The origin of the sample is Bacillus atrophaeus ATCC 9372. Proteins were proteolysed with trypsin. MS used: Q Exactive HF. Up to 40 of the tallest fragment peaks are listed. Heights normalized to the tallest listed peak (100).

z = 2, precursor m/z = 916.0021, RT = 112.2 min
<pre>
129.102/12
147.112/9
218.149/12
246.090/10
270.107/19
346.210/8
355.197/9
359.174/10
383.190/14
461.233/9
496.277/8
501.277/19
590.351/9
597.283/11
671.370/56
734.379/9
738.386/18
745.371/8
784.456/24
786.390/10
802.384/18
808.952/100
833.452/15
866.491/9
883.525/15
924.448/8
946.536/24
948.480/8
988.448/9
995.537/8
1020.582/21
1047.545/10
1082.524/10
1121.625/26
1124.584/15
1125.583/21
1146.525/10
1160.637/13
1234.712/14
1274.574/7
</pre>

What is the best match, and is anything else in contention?
VDPGDIITHVLPLDQAK
P(correct): 99%
Runners-up: -

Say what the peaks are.
808.952 = y15++ | 671.370 = y6 | 1121.625 = y10 | 784.456 = y7 | 1020.582 = y9 | 270.107 = int(DPG) | 883.525 = y8 | 383.190 = int(PGDI) | 1234.712 = y11 | 1160.637 = b11 | 218.149 = y2 | 129.102 = y1-H2O | 597.283 = b6 | 1047.545 = b10 | 461.233 = y4 | 147.112 = y1 | 866.491 = y8-NH3 | 948.480 = b9 | 346.210 = y3 | 496.277 = int(PGDII)

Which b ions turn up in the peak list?
b6, b9, b10 and b11.